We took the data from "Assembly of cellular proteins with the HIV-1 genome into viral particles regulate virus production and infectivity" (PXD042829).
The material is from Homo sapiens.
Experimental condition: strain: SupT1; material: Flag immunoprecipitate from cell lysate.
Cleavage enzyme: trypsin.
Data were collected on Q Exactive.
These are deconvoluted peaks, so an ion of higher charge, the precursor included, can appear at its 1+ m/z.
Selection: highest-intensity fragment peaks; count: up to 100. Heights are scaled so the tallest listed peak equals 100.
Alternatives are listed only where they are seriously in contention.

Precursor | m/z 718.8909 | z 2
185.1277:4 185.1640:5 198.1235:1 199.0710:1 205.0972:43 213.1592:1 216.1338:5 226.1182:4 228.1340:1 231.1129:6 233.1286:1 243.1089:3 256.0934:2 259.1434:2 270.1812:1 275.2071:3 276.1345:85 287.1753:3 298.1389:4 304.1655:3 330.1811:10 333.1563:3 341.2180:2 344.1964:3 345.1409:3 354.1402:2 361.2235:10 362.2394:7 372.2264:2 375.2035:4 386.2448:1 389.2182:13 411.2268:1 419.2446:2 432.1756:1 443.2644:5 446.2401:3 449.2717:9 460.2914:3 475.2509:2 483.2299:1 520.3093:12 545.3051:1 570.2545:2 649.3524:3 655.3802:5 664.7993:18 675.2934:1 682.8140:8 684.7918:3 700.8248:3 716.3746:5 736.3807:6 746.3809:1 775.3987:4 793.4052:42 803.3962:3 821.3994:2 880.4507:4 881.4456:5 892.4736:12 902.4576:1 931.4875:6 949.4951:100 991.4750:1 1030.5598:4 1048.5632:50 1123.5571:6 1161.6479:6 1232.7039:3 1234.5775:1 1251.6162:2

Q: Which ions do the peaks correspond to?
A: y2 at 275.2071; y3 at 362.2394; y4 at 449.2717; y5 at 520.3093; y6 at 649.3524; y7 at 736.3807; y8 at 793.4052; y9 at 892.4736; y10 at 949.4951; y10++ at 475.2509; y11 at 1048.5632; y12 at 1161.6479; b2 at 205.0972; b3 at 276.1345; b4 at 389.2182; b6 at 545.3051; y8-H2O at 775.3987; y10-H2O at 931.4875; y11-H2O at 1030.5598; a4 at 361.2235; internal-AL at 185.1277; internal-LV-CO at 185.1640; internal-SK-H2O at 198.1235; internal-LV at 213.1592; internal-SK at 216.1338; internal-LVG at 270.1812; internal-ALVG at 341.2180; internal-GSEA at 345.1409

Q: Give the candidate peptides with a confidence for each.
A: GFALVGVGSEASSKK (confidence 0.99)

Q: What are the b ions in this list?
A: b2, b3, b4 and b6.